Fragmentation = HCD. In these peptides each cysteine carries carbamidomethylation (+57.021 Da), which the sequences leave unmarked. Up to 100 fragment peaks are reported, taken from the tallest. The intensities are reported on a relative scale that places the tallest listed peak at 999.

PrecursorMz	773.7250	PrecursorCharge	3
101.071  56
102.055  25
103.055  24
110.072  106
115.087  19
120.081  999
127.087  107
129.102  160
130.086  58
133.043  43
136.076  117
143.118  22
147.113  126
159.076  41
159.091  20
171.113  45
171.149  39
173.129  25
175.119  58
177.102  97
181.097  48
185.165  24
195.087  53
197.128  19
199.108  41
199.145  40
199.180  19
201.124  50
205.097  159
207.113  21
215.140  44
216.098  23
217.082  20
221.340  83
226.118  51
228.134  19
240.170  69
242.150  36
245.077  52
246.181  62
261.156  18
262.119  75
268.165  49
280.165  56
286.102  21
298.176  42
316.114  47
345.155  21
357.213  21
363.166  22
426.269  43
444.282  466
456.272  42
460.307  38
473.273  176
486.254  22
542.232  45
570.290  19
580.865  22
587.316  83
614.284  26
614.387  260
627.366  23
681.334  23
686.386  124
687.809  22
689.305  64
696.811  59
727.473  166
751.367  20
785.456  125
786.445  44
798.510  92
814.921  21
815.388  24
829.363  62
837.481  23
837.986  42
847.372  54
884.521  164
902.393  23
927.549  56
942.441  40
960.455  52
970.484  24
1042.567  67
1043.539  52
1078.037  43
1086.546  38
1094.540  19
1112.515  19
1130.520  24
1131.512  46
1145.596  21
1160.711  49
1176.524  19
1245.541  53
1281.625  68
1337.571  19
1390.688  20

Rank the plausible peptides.
FGGTQSLHTNSFDEALGLPTVK [0.99]

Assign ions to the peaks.
* 101.071 = Q immonium
* 102.055 = E immonium
* 110.072 = H immonium
* 120.081 = F immonium
* 129.102 = y1-H2O
* 130.086 = y1-NH3
* 143.118 = int. LG-CO
* 147.113 = y1
* 159.076 = int. GT
* 171.113 = int. LG
* 173.129 = int. SL-CO
* 177.102 = a2
* 181.097 = int. PT-H2O
* 199.108 = int. PT
* 201.124 = int. SL
* 205.097 = b2
* 216.098 = int. QS
* 217.082 = int. DE-CO
* 242.150 = int. ALG
* 245.077 = int. DE
* 246.181 = y2
* 262.119 = b3
* 268.165 = int. GLP
* 280.165 = int. PTV-H2O
* 298.176 = int. PTV
* 316.114 = int. DEA
* 345.155 = b4-H2O
* 363.166 = b4
* 426.269 = y4-H2O
* 444.282 = y4
* 614.387 = y6
* 687.809 = b13-H2O++
* 696.811 = b13++
* 727.473 = y7
* 798.510 = y8
* 814.921 = y15++
* 927.549 = y9
* 970.484 = y18-NH3++
* 1042.567 = y10
* 1086.546 = y21++
* 1112.515 = b11-H2O
* 1130.520 = b11